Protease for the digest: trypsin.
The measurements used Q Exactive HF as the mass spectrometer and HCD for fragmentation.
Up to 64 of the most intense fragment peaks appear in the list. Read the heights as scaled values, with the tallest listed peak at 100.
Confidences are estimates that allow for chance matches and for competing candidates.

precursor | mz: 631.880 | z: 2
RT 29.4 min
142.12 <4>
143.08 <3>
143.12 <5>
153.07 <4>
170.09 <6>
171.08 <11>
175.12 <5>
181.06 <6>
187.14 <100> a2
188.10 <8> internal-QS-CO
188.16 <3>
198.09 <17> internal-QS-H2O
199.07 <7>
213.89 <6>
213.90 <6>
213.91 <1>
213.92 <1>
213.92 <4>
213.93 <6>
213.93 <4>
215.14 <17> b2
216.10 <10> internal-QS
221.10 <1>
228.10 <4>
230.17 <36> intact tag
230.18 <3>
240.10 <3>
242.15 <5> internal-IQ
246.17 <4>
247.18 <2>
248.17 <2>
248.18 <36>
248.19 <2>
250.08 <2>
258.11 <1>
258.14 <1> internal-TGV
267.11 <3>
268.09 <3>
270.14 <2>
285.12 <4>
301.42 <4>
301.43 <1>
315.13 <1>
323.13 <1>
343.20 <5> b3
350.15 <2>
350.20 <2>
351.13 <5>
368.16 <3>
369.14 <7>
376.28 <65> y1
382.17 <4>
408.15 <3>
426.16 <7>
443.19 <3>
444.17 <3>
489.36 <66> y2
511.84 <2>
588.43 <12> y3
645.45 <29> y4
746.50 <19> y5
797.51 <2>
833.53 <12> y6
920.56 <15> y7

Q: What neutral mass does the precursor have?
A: 1261.745 Da, where the mass equals 2 times (m/z − 1.00728).

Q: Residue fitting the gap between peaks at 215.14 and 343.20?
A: The interval measures 128.06 and matches glutamine (Q), residue mass 128.06.

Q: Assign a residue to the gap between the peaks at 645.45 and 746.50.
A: Spacing 101.05 -> threonine (T), residue mass 101.05.

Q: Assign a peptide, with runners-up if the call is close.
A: TIQSSTGVIK[TMT6plex]
Estimated probability: 99%

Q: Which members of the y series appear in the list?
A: y1, y2, y3, y4, y5, y6 and y7.

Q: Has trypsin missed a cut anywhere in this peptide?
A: It has none.

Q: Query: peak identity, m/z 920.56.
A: The ion y7 accounts for m/z 920.56: the last 7 residues (SSTGVIK), charge 1+.

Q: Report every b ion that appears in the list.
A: b2 and b3.